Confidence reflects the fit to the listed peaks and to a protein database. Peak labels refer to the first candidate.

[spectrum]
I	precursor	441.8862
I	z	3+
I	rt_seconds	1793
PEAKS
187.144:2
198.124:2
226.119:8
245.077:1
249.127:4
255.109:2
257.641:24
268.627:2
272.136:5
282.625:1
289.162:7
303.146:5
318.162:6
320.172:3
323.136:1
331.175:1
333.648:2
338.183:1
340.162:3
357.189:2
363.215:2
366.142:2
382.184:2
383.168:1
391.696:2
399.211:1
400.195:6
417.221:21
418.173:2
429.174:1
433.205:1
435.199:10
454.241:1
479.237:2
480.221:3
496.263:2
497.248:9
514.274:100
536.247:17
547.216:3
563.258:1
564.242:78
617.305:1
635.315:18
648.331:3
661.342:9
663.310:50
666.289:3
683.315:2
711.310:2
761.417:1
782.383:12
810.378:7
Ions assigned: 289.16 -> y2 +NR, 417.22 -> y3 +Q, 514.27 -> y4 +P, 257.64 -> y4 2+, 661.34 -> y5 +F, 331.18 -> y5 2+, 320.17 -> b2 +YR, 435.20 -> b3 +D, 564.24 -> b4 +E, 282.63 -> b4 2+, 663.31 -> b5 +V, 810.38 -> b6 +F, 272.14 -> y2-NH3, 399.21 -> y3-H2O, 400.20 -> y3-NH3, 496.26 -> y4-H2O, 497.25 -> y4-NH3, 249.13 -> y4-NH3 2+, 303.15 -> b2-NH3, 418.17 -> b3-NH3, 547.22 -> b4-NH3, 536.25 -> a4, 635.32 -> a5, 782.38 -> a6, 198.12 -> internal-PQ-CO, 226.12 -> internal-PQ, 245.08 -> internal-DE, 340.16 -> internal-PQN
Leading candidate: YRDEVFPQNR [0.99]
Calculated monoisotopic mass: 1322.6367 Da
Precursor mass error: +0.0 ppm
Bond coverage: 7 of 9
Protein's organism: Chlorobaculum tepidum
Precursor neutral mass: 1322.637 Da
Stretches of unproven order: Y1-R2, N9-R10

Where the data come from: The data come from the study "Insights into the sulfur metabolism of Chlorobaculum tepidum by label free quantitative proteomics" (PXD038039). Species: Chlorobaculum tepidum TLS. Sample details: material: extracellular sulfur globules; time: 40 hours post incubation. The protein sample was treated with trypsin for digestion. Fragmentation method: HCD.